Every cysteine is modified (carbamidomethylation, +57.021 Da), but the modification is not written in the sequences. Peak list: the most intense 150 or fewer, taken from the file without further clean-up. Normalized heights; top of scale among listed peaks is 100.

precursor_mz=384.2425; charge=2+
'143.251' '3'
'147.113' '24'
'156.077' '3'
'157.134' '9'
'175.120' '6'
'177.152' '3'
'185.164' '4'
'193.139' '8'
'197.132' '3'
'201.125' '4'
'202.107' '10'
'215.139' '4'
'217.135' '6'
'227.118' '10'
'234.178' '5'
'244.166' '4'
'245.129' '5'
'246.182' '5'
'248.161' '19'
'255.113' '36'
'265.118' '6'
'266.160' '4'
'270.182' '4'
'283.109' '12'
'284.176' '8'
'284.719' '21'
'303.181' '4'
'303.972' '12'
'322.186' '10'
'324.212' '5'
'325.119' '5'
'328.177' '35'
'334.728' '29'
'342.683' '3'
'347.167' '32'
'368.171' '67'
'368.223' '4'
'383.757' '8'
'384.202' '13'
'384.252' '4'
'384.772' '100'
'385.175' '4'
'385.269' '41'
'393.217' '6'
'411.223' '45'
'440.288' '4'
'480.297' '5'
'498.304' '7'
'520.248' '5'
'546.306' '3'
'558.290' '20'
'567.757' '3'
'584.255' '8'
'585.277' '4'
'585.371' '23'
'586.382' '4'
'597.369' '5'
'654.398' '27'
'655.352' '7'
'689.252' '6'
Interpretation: LGVTLHK, 90%
Modified residues: none
Formula: C35H62N10O9
Theoretical neutral mass: 766.4701 Da
Precursor error: +0.4 ppm
Intensity explained: 11%
Bond coverage: 5 of 6
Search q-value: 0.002
From protein: Transmembrane protein 87A (TMEM87A, A0AAA9TJA9)
Position in protein: 326-332
Organism: Bos taurus
Observed mass: 766.470 Da
Stretches of unproven order: T4-L5
Explained peaks:
m/z 654.40: y6
m/z 147.11: y1
m/z 284.18: y2
m/z 498.30: y4
m/z 597.37: y5
m/z 480.30: y4-18
m/z 266.16: y2-18
m/z 270.18: b3

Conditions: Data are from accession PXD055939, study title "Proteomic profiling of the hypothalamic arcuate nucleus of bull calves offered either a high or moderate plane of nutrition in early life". Sample from Bos taurus. Conditions of this sample: material: hypothalamic arcuate nucleus. The peptides come from proteins digested with trypsin. The mass spectrometer used was Q Exactive HF, with HCD as the fragmentation method.